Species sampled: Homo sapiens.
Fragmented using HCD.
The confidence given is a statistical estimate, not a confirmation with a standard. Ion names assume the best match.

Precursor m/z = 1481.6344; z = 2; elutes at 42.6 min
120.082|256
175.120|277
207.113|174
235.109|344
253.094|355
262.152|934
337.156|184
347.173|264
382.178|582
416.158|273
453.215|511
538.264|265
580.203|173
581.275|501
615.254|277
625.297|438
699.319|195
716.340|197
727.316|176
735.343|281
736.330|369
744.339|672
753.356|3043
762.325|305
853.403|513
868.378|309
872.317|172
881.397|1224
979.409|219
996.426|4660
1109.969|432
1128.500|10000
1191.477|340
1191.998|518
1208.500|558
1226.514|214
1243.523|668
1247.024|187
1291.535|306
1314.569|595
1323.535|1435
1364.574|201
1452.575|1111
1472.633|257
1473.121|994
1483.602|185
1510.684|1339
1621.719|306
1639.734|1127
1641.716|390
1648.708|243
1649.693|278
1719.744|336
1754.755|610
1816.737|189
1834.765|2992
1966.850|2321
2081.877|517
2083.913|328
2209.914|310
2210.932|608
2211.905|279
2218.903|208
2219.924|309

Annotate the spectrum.
175.12 is y1 | 262.15 is y2 | 538.26 is y4 | 625.30 is y5 | 753.36 is y6 | 868.38 is y7 | 1128.50 is y9 | 1243.52 is y10 | 1314.57 is y11 | 1510.68 is y13 | 1639.73 is y14 | 1754.76 is y15 | 1966.85 is y17 | 2081.88 is y18 | 2218.90 is y19 | 1109.97 is y19(2+) | 1364.57 is y23(2+) | 235.11 is b2 | 382.18 is b3 | 453.22 is b4 | 581.28 is b5 | 744.34 is b6 | 881.40 is b7 | 996.43 is b8 | 1208.50 is b10 | 1323.54 is b11 | 1452.58 is b12 | 1648.71 is b14 | 1719.74 is b15 | 1834.77 is b16 | 2209.91 is b19 | 735.34 is y6-18 | 736.33 is y6-17 | 1226.51 is y10-17 | 1621.72 is y14-18 | 1247.02 is y21-17(2+) | 727.32 is b6-17 | 979.41 is b8-17 | 1816.74 is b16-18 | 207.11 is a2 | 716.34 is a6 | 853.40 is a7 | 1472.63 is precursor-18(2+) | 1473.12 is precursor-17(2+) | 253.09 is internal HD | 347.17 is internal FAQ | 416.16 is internal YHD | 120.08 is imm. F | 2210.93 is b19 M+1 | 2219.92 is y19 M+1

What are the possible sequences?
1. AYFAQYHDPDDEPVADPYDQSFESR [very high]

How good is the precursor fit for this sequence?
The expected m/z is 1481.6256, making the error +6.0 ppm.